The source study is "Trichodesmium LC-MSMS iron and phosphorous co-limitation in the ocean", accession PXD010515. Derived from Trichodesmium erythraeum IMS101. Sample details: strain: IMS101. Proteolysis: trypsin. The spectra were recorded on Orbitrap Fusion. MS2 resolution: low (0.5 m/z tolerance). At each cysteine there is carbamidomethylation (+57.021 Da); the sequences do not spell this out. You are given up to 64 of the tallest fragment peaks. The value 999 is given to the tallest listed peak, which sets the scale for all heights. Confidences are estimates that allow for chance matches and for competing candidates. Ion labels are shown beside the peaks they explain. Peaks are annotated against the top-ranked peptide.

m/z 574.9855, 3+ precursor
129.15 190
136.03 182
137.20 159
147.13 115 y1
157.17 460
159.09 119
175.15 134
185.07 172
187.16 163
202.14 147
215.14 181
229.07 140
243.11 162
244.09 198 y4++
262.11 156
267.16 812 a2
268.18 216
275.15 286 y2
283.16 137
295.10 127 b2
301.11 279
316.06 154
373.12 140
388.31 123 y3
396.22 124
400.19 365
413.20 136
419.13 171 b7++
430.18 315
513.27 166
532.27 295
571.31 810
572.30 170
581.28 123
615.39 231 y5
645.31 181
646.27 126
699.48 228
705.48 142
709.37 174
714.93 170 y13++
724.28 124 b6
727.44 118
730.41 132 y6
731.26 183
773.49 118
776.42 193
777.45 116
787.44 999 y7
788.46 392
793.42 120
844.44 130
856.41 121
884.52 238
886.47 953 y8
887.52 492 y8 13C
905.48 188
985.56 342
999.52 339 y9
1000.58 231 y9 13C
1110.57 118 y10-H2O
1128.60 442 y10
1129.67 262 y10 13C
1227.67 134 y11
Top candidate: FFNSVEIVGDQVIKK
Chance of being right: 0.99
Not ruled out: none
Modifications: none; Molecular formula: C80H127N19O23; Calculated monoisotopic mass: 1721.9352 Da; Mass error: -0.3 ppm; Share of listed intensity explained: 42%; Measured neutral mass: 1721.935 Da